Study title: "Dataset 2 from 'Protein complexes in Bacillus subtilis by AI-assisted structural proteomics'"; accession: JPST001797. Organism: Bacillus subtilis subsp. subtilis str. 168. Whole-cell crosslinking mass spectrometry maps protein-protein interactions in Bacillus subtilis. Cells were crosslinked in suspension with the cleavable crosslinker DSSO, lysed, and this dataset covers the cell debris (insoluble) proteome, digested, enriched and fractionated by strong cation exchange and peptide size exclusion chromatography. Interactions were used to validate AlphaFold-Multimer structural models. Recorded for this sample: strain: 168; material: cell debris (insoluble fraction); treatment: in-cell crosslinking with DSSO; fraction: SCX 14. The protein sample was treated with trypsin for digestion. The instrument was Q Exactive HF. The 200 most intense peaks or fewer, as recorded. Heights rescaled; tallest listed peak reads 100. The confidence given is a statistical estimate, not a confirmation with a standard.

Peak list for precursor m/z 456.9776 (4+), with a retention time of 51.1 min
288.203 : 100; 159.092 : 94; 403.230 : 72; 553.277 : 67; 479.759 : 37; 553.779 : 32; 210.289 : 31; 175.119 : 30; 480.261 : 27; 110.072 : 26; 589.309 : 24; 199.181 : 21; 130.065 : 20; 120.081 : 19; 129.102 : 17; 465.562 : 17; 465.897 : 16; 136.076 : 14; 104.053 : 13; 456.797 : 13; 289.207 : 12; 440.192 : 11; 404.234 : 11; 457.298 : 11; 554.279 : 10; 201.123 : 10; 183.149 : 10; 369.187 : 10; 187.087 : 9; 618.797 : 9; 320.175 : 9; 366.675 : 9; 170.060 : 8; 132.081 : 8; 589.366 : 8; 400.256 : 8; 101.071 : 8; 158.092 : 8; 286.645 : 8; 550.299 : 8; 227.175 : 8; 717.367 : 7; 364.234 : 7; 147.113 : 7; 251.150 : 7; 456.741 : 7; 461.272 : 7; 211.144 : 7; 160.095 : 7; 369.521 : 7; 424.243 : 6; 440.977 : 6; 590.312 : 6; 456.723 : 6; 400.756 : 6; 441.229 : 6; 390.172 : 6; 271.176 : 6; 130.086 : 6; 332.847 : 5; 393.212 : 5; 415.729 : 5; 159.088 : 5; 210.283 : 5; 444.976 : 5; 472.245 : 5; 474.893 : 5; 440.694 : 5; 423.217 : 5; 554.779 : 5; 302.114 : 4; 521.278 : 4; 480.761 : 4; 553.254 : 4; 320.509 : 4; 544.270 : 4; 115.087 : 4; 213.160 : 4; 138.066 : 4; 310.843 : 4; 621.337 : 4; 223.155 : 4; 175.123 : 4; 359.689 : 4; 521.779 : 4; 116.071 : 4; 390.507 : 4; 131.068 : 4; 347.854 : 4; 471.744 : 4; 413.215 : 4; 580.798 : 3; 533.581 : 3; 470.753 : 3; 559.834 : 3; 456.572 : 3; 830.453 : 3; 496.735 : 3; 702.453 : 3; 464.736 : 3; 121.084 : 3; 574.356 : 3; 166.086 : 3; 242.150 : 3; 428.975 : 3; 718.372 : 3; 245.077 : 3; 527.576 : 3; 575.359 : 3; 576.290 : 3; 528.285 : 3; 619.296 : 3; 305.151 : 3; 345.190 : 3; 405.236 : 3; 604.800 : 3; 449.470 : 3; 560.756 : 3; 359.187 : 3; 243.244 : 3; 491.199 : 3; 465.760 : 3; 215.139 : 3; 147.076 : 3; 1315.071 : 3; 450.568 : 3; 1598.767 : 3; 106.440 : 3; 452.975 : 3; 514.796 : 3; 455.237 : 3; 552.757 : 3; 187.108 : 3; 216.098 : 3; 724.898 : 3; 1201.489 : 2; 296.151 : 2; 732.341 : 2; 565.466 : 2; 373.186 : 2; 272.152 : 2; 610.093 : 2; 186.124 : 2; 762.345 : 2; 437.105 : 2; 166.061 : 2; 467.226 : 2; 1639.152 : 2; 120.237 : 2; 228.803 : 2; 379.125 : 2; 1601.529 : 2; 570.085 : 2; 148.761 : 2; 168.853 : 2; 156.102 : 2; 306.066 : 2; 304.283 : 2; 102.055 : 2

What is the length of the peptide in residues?
The peptide is 14 residues long.

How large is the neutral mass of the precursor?
1823.881 Da, calculated as (m/z − 1.00728) × 4.

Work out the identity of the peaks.
101.071 is imm. Q; 104.053 is imm. M; 110.072 is imm. H; 158.092 is y1-NH3; 159.092 is imm. W; 160.095 is imm. W isotope; 175.119 is y1; 199.181 is a2; 223.155 is internal-LH-CO; 227.175 is b2; 242.150 is internal-IQ; 251.150 is internal-LH; 271.176 is y2-NH3; 286.645 is y4-NH3++; 288.203 is y2; 289.207 is y2 isotope; 302.114 is internal-WD; 320.175 is b8+++; 320.509 is b8+++ isotope; 359.187 is b6++; 364.234 is b3; 369.187 is b9+++; 369.521 is b9+++ isotope; 403.230 is y3; 404.234 is y3 isotope; 405.236 is y3 2nd isotope; 415.729 is b7++; 440.977 is precursor-CH4SO++++; 441.229 is precursor-CH4SO++++ isotope; 467.226 is internal-LHTD; 470.753 is b8-H2O++; 474.893 is b11+++; 479.759 is b8++; 480.261 is b8++ isotope; 480.761 is b8++ 2nd isotope; 491.199 is internal-HTDH; 533.581 is y12+++; 544.270 is b9-H2O++; 553.277 is b9++; 553.779 is b9++ isotope; 554.279 is b9++ 2nd isotope; 554.779 is b9++ 3rd isotope; 589.309 is y4; 590.312 is y4 isotope; 618.797 is b10++; 619.296 is b10++ isotope; 717.367 is b6; 718.372 is b6 isotope; 830.453 is b7

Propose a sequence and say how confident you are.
{"LLHTDHIQM(+15.99)MWDLR": "95%"}